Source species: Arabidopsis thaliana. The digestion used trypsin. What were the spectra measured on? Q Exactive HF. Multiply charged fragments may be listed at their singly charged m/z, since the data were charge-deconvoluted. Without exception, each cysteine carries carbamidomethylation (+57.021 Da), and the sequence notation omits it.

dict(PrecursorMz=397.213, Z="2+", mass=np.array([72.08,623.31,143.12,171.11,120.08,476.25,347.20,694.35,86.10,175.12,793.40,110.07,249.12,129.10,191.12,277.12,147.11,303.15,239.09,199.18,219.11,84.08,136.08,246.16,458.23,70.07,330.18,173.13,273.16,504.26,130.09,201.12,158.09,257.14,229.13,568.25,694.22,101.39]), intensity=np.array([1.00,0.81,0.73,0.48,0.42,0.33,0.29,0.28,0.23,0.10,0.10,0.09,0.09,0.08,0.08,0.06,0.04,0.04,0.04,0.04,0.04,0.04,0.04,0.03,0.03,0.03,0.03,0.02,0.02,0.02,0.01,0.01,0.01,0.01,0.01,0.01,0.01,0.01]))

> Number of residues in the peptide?
7 residues in total.

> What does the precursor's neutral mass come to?
Neutral mass: 792.411 Da; formula: (m/z − 1.00728) × 2.

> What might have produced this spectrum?
VAFETAR - almost certain

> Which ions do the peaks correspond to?
72.08: Imm-V | 120.08: Imm-F | 143.12: a2 | 158.09: y1-NH3 | 171.11: b2 | 175.12: y1 | 191.12: int. AF-CO | 219.11: int. AF | 229.13: y2-NH3 | 246.16: y2 | 249.12: int. FE-CO | 277.12: int. FE | 303.15: y5-H2O++ | 330.18: y3-NH3 | 347.20: y3 | 458.23: y4-H2O | 476.25: y4 | 623.31: y5 | 694.35: y6

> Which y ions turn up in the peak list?
y1, y2, y3, y4, y5 and y6.

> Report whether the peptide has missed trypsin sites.
No missed cleavages.

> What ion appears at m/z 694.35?
The peak at m/z 694.35 is assigned to y6, which represents the last 6 residues (AFETAR), charge 1+.